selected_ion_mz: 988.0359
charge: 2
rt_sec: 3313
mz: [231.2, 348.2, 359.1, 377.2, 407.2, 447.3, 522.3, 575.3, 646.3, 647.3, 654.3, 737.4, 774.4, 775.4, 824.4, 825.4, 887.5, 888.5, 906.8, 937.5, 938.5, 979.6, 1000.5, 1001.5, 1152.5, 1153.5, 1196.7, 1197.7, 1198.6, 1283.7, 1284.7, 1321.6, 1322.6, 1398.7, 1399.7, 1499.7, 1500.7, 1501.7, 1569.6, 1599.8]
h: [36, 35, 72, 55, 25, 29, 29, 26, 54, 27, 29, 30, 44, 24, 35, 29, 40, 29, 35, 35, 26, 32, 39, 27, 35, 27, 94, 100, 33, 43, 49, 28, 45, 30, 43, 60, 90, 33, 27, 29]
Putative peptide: FTQVTDSPVLLQAQVNSK
Confidence: 0.90
Modified residues: none | Formula: C87H143N23O29 | Theoretical neutral mass: 1974.0422 Da | Explained intensity: 47% | Bonds covered: 12 of 17 | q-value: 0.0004 | Protein match: Nebulin (NEB, P20929) | Protein positions: 502-519 | Observed mass: 1974.057 Da | Order not fixed by the main ion series: F1-Q3, P8-V9, N16-K18
Fragment assignments: 1196.7 y11 | 359.1 b3-18 | 1499.7 y14 | 377.2 b3 | 646.3 y6 | 774.4 y7 | 1283.7 y12 | 887.5 y8 | 1000.5 y9 | 231.2 b2-18 | 348.2 y3 | 1398.7 y13 | 447.3 y4 | 1599.8 a15 | 647.3 y6 M+1 | 1001.5 y9 M+1 | 575.3 y5 | 775.4 y7 M+1

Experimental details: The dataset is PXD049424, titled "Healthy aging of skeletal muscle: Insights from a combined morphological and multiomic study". Origin (species): Homo sapiens. Cleavage enzyme: trypsin. Fragmentation: HCD; instrument: Orbitrap Fusion Lumos. Fragment tolerance: 0.5 m/z.